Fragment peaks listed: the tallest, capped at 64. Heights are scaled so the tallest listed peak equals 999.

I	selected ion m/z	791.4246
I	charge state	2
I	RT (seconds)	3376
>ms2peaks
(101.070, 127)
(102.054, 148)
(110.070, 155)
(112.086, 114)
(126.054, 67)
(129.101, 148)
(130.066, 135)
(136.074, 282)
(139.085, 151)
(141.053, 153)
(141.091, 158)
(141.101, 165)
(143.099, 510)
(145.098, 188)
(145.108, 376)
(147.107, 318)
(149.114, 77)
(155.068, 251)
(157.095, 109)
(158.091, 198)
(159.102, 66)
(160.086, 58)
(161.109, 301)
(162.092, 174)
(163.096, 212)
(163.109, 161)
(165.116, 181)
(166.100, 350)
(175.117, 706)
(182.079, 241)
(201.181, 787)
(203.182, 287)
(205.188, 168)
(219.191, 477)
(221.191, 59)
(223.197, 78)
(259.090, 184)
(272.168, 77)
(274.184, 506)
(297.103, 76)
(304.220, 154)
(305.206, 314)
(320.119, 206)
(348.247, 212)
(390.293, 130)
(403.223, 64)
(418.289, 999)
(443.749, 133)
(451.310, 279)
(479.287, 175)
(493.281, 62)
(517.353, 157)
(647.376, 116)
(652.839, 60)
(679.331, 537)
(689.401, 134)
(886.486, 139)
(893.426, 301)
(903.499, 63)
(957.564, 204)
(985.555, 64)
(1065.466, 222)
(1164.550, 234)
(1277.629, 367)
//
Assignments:
imm E 102.054
imm R-NH3 112.086
y1-NH3 158.091
y1 175.117
y2 274.184
intact tag 305.206
a1 390.293
y3 403.223
b1 418.289
b2 517.353
y5 679.331
b4 689.401
y7 893.426
b6 903.499
y9 1065.466
y10 1164.550
Suggested sequence: [iTRAQ8plex]-LVGDVDFEEVR 0.99
Theoretical neutral mass: 1580.8353 Da
Intensity explained: 34%
Protein's organism: Drosophila melanogaster
Order not shown by the fragments: G3-D4, V5-D6, F7-E8

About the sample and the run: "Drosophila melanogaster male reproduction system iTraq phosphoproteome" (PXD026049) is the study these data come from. organism=Drosophila melanogaster. Sample conditions: material: male reproductive system (testis, accessory gland, ejaculatory duct, ejaculatory bulb); extract: TiO2 phosphopeptide enrichment; mixed conditions: Wolbachia wMel-infected and uninfected males, 3 replicates each. Digestion enzyme: trypsin. Measured on Q Exactive HF (HCD).